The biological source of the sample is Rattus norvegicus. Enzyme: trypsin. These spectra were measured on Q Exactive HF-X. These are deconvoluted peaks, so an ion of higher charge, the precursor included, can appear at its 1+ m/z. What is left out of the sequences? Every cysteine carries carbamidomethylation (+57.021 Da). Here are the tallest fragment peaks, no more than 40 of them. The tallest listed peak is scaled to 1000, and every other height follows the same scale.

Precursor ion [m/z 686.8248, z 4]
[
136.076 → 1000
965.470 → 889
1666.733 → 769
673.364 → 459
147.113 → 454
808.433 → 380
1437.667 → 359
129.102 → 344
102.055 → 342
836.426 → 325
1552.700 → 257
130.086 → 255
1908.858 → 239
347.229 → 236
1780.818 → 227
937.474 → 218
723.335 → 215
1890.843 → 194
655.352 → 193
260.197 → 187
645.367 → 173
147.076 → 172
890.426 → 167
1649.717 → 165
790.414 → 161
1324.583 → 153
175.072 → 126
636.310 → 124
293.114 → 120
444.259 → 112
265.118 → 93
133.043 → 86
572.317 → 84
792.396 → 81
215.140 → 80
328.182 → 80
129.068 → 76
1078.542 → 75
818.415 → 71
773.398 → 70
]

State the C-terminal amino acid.
K, that is, lysine.

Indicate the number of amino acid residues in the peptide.
The peptide is 23 residues long.

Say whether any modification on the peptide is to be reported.
None.

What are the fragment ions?
102.055 [imm E], 129.102 [y1-H2O], 130.086 [y1-NH3], 133.043 [imm C(cam)], 136.076 [imm Y], 147.076 [a2], 147.113 [y1], 175.072 [b2], 260.197 [y2], 265.118 [int(TY)], 293.114 [int(YE)], 328.182 [b6-H2O 2+], 347.229 [y3], 444.259 [b4], 572.317 [b5], 636.310 [y5], 645.367 [a6], 655.352 [b6-H2O], 673.364 [b6], 723.335 [y6], 808.433 [a7], 818.415 [b7-H2O], 836.426 [b7], 937.474 [a8], 965.470 [b8], 1078.542 [b9], 1324.583 [y11], 1437.667 [y12], 1552.700 [y13], 1649.717 [y14-NH3], 1666.733 [y14], 1890.843 [y16-H2O], 1908.858 [y16]

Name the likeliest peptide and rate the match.
SSLRQTYELNDLNRDSESCESLK
Certainty: firm

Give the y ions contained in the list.
y1, y2, y3, y5, y6, y11, y12, y13, y14 and y16.

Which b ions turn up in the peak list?
b2, b4, b5, b6, b7, b8 and b9.